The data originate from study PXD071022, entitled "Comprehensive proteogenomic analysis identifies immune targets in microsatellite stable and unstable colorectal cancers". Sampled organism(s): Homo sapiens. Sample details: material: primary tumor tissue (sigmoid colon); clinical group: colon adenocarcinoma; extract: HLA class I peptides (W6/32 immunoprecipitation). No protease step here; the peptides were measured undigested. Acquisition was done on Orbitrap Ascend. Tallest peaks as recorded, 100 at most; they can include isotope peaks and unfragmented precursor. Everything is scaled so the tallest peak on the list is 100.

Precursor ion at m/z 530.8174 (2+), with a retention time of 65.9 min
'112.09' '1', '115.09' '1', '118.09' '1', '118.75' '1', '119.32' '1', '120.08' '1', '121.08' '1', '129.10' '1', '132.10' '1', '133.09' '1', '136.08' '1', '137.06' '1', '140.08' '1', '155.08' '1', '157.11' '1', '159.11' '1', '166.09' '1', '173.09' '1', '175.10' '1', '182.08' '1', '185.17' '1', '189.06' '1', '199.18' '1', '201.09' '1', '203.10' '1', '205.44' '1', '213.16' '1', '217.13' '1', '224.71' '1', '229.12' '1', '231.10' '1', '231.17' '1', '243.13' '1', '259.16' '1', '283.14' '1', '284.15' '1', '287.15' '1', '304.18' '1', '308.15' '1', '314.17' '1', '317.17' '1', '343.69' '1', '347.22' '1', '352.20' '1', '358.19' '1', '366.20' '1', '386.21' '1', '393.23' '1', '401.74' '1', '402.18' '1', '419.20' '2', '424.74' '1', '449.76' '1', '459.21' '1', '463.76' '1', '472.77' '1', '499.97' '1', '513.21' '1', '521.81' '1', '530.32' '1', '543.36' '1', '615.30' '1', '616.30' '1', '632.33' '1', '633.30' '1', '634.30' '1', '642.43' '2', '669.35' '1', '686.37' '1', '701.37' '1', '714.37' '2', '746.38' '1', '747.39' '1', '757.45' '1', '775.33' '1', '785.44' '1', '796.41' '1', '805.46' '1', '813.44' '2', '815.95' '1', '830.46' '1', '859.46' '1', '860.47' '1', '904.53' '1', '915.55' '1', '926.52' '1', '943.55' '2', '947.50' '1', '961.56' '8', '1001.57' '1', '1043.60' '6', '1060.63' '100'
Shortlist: {"RFDGRVVLV": "90%"}
Modifications: none | Molecular formula: C48H81N15O12 | Intensity explained: 83% | Backbone bonds with an ion: 7 of 8 | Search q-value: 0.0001 | Source protein: Peroxisomal multifunctional enzyme type 2 (HSD17B4, P51659) | Position in protein: 6-14 | Taxon: Homo sapiens | Neutral mass: 1059.620 Da | Order not shown by the fragments: G4-R5
Peak labels: {"118.09": "y1", "231.17": "y2", "642.43": "y6", "757.45": "y7", "904.53": "y8", "304.18": "b2", "419.20": "b3", "632.33": "b5", "366.20": "b6++", "830.46": "b7", "943.55": "b8", "213.16": "y2-H2O", "287.15": "b2-NH3", "402.18": "b3-NH3", "615.30": "b5-NH3", "308.15": "b5-NH3++", "714.37": "b6-NH3", "813.44": "b7-NH3", "926.52": "b8-NH3", "463.76": "b8-NH3++", "915.55": "a8", "521.81": "precursor-H2O++", "1060.63": "precursor", "112.09": "immonium R-NH3", "120.08": "immonium F", "121.08": "immonium F M+1", "616.30": "b5-NH3 M+1"}
Probably mixed in: AEILLSNHY, 2+, precursor 530.28. Ions: y1 182.08, b2 201.09, b3 314.17, y5 633.30, y6 746.38, y7 859.46